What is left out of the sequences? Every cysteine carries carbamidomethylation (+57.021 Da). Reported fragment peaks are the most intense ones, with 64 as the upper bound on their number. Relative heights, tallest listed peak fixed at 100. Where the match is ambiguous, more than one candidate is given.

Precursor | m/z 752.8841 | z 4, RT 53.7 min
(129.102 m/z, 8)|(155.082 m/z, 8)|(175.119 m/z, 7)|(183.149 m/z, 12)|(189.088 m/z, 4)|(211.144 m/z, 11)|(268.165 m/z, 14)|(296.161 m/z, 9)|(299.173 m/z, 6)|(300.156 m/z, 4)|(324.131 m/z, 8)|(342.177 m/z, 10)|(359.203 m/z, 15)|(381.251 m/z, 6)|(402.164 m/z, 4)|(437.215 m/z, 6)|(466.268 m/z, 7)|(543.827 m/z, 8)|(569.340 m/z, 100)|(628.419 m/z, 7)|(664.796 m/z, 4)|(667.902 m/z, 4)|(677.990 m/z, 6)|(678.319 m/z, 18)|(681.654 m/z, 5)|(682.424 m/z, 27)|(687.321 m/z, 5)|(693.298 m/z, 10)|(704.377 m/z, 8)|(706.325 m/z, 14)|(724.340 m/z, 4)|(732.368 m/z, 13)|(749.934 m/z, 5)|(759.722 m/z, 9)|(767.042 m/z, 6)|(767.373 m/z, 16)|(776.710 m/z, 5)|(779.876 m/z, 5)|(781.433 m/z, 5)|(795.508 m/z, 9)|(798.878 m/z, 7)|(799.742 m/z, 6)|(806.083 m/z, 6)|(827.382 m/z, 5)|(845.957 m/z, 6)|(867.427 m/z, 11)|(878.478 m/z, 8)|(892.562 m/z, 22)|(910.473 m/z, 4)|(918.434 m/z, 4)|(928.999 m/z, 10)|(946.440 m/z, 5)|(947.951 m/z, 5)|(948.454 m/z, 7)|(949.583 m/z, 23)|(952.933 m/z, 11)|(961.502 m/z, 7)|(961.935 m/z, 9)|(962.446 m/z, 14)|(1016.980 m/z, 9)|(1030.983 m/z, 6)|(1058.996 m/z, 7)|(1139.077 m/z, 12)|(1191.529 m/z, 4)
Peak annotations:
- a(2), 155.082
- y(1), 175.119
- int. PL-CO, 183.149
- int. PL, 211.144
- a(3), 268.165
- b(3), 296.161
- int. LGE, 300.156
- int. GEH, 324.131
- y(3)-NH3, 342.177
- y(3), 359.203
- int. GPLL, 381.251
- int. LGEH, 437.215
- b(5), 466.268
- y(10)++, 543.827
- y(5), 569.340
- y(6), 682.424
- b(19)+++, 687.321
- a(7), 704.377
- b(20)+++, 706.325
- b(7), 732.368
- y(21)+++, 759.722
- b(14)++, 779.876
- y(7), 795.508
- y(24)+++, 867.427
- y(8), 892.562
- b(17)++, 918.434
- y(9), 949.583
- b(18)-H2O++, 952.933
- b(18)++, 961.935
- b(20)++, 1058.996
- y(21)++, 1139.077
First choice: (pyro)-QAILGEHPSSFRHDGYGSHGPLLPLPSR
Confidence: 99%
Modified residues: cyclisation to pyroglutamate on the N-terminus
From protein: Heterogeneous nuclear ribonucleoprotein L-like (HNRNPLL, Q8WVV9)
Residues: 276-303

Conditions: This one is from Homo sapiens. The sample: clinical group: histologically normal; time: fetal; material: ovary; extract: basic reversed-phase peptide fractionation; method: basic reversed-phase fractionation, LTQ Orbitrap Elite; fraction: 01. The digest was prepared with trypsin. Fragmented using HCD.